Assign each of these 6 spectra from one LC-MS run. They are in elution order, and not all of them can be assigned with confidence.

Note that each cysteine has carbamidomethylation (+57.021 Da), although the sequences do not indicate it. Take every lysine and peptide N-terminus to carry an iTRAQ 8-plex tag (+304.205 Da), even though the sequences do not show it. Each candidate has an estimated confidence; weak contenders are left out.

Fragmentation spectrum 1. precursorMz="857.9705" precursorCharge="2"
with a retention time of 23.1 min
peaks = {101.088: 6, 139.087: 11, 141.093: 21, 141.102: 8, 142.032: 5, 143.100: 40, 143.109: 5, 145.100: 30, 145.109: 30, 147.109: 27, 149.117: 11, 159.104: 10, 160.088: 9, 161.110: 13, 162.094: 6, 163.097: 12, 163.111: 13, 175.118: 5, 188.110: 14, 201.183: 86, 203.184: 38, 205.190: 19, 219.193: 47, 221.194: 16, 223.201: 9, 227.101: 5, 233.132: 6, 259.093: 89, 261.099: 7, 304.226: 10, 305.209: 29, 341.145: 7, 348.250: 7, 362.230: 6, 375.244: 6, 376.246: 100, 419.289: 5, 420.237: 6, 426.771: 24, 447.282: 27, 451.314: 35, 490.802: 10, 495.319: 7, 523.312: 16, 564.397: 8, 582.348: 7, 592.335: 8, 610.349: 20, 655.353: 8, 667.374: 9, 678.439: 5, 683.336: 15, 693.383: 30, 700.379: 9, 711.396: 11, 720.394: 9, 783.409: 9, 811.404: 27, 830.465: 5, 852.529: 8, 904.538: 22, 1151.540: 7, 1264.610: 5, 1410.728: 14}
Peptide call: AFCQPENLK - probable, 90%
Precursor error: -4.0 ppm; Explained intensity: 27%; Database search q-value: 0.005; Species: Microcystis aeruginosa
Explained peaks:
ion	m/z
y1	451.314
y2	564.397
y3	678.439
y5	904.538
b1	376.246
b2	523.312
b3	683.336
b4	811.404
b7	1151.540
b8	1264.610
a1	348.250
a2	495.319
a3	655.353
a4	783.409
int PEN	341.145
cleaved tag	305.209

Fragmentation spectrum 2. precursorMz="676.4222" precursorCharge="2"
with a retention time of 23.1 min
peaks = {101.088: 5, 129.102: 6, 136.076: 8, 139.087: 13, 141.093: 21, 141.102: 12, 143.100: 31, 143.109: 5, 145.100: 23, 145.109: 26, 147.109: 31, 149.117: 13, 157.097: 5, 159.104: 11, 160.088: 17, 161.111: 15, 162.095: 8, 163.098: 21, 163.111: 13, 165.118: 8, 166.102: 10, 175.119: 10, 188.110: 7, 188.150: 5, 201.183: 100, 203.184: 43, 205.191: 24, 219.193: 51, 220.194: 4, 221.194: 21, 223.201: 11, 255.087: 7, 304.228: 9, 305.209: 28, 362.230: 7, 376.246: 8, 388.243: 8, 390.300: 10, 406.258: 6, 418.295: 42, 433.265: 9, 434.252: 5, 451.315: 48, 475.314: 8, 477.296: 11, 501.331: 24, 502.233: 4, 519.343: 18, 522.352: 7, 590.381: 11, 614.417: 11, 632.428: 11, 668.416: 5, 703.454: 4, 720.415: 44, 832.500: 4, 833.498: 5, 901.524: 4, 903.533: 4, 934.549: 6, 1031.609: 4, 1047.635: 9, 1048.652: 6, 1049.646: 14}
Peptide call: ITIPGDK - unlikely, 30% or another sequence or form - likely, 70%
Explained peaks:
ion	m/z
y1	451.315
y4	720.415
y5	833.498
y6	934.549
b1	418.295
b2	519.343
b3	632.428
b6	901.524
b2-H2O	501.331
b3-H2O	614.417
a1	390.300
cleaved tag	305.209

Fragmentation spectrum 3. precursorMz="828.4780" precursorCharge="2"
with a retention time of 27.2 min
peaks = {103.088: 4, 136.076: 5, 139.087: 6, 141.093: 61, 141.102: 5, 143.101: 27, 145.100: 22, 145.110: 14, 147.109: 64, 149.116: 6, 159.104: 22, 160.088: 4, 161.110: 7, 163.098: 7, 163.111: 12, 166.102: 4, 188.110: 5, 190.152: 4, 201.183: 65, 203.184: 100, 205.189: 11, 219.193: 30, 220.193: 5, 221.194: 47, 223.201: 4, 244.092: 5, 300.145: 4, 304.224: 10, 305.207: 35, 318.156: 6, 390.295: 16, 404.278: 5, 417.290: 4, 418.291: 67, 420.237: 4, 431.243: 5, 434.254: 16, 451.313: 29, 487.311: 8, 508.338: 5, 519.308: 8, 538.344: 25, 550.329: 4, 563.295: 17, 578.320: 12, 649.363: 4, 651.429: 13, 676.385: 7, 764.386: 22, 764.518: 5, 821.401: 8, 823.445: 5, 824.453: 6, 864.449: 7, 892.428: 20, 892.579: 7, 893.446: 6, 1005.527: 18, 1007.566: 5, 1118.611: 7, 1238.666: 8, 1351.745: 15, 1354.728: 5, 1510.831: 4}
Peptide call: no confident match

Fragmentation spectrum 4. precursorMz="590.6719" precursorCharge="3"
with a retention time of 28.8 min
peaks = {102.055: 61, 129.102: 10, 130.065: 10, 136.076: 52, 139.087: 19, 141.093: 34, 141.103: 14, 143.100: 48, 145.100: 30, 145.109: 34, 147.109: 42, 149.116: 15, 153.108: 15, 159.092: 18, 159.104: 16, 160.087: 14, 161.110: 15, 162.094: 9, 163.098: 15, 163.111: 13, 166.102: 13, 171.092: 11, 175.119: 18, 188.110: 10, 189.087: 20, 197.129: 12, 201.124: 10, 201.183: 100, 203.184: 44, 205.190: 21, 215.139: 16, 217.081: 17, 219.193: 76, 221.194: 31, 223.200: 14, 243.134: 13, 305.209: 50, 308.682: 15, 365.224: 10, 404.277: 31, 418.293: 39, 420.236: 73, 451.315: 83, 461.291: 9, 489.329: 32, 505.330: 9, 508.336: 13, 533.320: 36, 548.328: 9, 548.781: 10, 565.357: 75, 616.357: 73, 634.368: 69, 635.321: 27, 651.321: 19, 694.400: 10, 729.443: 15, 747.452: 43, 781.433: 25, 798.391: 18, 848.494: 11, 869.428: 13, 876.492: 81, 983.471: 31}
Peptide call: DLTLEISENK - confident, 99%
Precursor error: -5.3 ppm; Explained intensity: 39%; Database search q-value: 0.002; Species: Microcystis aeruginosa
Explained peaks:
ion	m/z
y1	451.315
y2	565.357
y3	694.400
y4	781.433
b1	420.236
b2	533.320
b3	634.368
b4	747.452
b5	876.492
y2-NH3	548.328
b3-H2O	616.357
b4-H2O	729.443
a2	505.330
a5	848.494
immonium E	102.055
cleaved tag	305.209

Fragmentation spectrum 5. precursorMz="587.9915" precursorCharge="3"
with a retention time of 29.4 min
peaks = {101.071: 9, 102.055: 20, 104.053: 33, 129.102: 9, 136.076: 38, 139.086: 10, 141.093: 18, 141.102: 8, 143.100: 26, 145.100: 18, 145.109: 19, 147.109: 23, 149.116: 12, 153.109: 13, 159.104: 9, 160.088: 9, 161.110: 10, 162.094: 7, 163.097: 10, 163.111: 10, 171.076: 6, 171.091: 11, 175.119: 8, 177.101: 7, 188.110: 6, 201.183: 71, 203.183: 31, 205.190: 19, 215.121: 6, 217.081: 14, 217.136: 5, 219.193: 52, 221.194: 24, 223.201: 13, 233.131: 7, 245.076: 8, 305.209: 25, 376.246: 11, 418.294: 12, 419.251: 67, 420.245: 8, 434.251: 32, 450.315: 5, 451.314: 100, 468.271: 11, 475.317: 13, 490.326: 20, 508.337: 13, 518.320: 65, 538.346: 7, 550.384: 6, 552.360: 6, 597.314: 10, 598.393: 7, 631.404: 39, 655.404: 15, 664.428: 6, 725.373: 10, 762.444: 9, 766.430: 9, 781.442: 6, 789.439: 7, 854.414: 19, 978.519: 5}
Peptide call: NVLMTDEGFK - probable, 95%
Precursor error: -3.7 ppm; Explained intensity: 36%; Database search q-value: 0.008; Species: Microcystis aeruginosa
Explained peaks:
ion	m/z
y1	451.314
y3	655.404
b1	419.251
b2	518.320
b3	631.404
b4	762.444
b6	978.519
y4-H2O	766.430
a2	490.326
immonium E	102.055
immonium M	104.053
cleaved tag	305.209

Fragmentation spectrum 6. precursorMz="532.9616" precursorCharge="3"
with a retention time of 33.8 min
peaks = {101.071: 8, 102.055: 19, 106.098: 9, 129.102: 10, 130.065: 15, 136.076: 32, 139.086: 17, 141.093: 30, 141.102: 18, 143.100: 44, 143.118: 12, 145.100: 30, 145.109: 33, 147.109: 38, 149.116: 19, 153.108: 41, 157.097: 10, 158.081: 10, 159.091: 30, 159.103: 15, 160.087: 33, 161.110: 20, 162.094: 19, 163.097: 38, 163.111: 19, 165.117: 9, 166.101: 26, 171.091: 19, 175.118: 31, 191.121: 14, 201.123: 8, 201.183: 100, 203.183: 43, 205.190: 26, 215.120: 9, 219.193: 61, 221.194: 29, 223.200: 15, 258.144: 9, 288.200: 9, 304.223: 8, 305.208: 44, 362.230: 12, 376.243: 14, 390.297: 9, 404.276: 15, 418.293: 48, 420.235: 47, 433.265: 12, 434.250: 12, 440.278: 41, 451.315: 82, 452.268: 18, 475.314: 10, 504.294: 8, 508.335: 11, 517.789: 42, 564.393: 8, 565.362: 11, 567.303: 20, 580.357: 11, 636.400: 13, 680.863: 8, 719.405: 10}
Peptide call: no peptide assigned

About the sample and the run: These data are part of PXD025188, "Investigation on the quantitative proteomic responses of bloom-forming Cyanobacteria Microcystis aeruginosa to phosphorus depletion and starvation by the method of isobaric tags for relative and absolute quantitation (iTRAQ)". Sample source (organism): Microcystis aeruginosa. Sample details: strain: FACHB-905; material: cells; medium: BG-11 with varied phosphorus; time: 7 days; mixed conditions: phosphorus 5.4 mg/L (2 replicates), 0.054 mg/L (3 replicates), 0 mg/L (3 replicates); fraction: SCX fraction 7. Cleavage enzyme: trypsin. Spectra were acquired by HCD fragmentation; the instrument was Q Exactive HF.